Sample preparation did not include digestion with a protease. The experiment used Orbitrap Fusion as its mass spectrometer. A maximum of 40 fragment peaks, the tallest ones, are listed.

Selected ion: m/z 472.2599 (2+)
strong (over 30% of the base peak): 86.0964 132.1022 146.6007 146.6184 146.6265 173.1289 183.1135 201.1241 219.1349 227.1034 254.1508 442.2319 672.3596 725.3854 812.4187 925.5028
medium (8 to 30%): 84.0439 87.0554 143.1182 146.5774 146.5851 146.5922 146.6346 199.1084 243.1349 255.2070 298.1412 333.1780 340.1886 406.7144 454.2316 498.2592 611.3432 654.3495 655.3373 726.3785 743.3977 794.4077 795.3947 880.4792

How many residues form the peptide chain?
Residues: 9.

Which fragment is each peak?
mz,ion
132.10,y(1) +I
219.13,y(2) +S
333.18,y(3) +N
672.36,y(6) +PEL
743.40,y(7) +A
201.12,b(2) +VT
498.26,b(5) +APE
611.34,b(6) +L
725.39,b(7) +N
812.42,b(8) +S
654.35,y(6)-18
655.34,y(6)-17
183.11,b(2)-18
254.15,b(3)-18
794.41,b(8)-18
795.39,b(8)-17
173.13,a(2)
199.11,int PE-28
227.10,int PE
243.13,int EL
298.14,int APE
340.19,int PEL
454.23,int PELN
84.04,imm E-18
86.10,imm L/I
87.06,imm N

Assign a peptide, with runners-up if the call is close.
VTAPELNSI (near certain, 99%)

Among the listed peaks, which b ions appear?
b2, b5, b6, b7 and b8.